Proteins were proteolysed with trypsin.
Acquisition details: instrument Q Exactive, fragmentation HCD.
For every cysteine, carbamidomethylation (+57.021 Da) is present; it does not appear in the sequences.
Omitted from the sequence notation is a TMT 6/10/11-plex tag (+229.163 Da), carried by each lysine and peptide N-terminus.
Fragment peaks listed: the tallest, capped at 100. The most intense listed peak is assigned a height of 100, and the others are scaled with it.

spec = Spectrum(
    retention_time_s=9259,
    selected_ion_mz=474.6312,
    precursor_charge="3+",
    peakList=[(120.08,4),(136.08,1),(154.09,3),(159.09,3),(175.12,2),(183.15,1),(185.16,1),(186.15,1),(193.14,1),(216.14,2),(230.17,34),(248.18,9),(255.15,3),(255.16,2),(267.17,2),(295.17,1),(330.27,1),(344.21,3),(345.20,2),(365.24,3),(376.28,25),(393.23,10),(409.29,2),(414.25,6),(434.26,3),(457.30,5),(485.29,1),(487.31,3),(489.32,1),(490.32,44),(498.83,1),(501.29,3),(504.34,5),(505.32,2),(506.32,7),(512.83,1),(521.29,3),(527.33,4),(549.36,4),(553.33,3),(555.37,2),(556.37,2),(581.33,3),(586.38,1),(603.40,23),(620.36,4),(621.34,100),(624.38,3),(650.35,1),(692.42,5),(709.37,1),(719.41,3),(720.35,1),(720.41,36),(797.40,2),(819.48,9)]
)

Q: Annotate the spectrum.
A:
  376.28 y1
  490.32 y2
  603.40 y3
  393.23 b1
  506.32 b2
  621.34 b3
  720.41 b4
  819.48 b5
  586.38 y3-17
  365.24 a1
  692.42 a4
  136.08 immonium Y
  230.17 whole tag

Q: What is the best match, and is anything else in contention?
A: YIDVVINK, 99%

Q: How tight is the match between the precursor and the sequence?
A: The computed m/z is 474.6305; the error is therefore +1.6 ppm.